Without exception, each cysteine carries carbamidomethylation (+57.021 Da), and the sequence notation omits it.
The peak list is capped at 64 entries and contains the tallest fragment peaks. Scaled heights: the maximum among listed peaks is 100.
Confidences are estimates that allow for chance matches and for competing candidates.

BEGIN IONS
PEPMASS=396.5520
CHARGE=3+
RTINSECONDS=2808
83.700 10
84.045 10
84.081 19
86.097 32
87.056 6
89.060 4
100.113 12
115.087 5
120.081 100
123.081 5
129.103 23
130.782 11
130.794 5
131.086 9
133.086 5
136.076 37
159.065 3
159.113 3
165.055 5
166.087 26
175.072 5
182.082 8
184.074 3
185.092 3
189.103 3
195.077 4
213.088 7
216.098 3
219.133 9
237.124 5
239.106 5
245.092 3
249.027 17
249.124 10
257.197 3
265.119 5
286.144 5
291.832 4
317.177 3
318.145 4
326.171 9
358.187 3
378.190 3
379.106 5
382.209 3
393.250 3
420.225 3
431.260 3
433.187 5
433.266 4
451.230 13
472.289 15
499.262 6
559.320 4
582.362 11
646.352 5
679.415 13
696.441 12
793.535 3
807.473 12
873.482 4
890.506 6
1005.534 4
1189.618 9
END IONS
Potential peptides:
  KKPDLPQTNF: 99%
Formula: C54H86N14O16
Precursor mass error: -0.4 ppm
Share of listed intensity explained: 46%
Bonds covered: 5 of 9
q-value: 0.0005
Protein's organism: Homo sapiens
Observed mass: 1186.634 Da
Residues the ladder does not order: P3-L5, T8-N9
Fragment assignments: 166.087 = y1, 257.197 = b2, 129.103 = b2²⁺, 582.362 = b5, 679.415 = b6, 807.473 = b7, 890.506 = b8-H2O, 1005.534 = b9-NH3, 326.171 = int(PDL), 84.045 = Imm-Q-NH3, 84.081 = Imm-K-NH3, 86.097 = Imm-L/I, 87.056 = Imm-N, 120.081 = Imm-F

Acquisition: The sample was sourced from Homo sapiens. Protease treatment was omitted before the peptides were measured. The data come from Q Exactive HF.